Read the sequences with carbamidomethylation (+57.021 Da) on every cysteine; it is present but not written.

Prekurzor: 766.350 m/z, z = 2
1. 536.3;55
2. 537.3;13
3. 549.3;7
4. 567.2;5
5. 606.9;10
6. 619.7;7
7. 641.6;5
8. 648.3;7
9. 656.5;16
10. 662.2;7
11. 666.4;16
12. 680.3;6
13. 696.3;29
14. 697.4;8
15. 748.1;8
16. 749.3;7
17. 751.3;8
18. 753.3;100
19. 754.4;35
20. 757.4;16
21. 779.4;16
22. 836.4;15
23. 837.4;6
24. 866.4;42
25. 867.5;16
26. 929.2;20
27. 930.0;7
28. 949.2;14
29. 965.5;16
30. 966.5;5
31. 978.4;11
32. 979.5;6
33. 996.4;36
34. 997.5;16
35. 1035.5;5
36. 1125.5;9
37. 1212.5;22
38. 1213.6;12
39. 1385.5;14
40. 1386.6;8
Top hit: GYVSCVLGCPYEK, probability 99%
Modified residues: only the fixed ones; Elemental formula: C67H102N16O21S2; Theoretical neutral mass: 1530.6847 Da; Cleavages seen: 9 of 12; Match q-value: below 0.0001; Neutral mass: 1530.685 Da
Peak labels: {"536.3": "y4+", "537.3": "y4+ 13C", "549.3": "b5-H2O+", "567.2": "b5+", "606.9": "y10++", "648.3": "b6-H2O+", "656.5": "y11++", "666.4": "b6+", "696.3": "y5+", "697.4": "y5+ 13C", "751.3": "a7+", "753.3": "y6+", "754.4": "y6+ 13C", "757.4": "precursor-H2O++", "779.4": "b7+", "836.4": "b8+", "837.4": "b8+ 13C", "866.4": "y7+", "867.5": "y7+ 13C", "965.5": "y8+", "966.5": "y8+ 13C", "978.4": "b9-H2O+", "996.4": "b9+", "997.5": "b9+ 13C", "1125.5": "y9+", "1212.5": "y10+", "1213.6": "y10+ 13C", "1385.5": "b12+", "1386.6": "b12+ 13C"}

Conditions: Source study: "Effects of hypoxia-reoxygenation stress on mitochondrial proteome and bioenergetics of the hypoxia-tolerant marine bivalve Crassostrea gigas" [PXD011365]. Species sampled: Magallana gigas. Proteolysis: trypsin. Fragment m/z values are accurate only to about 0.5.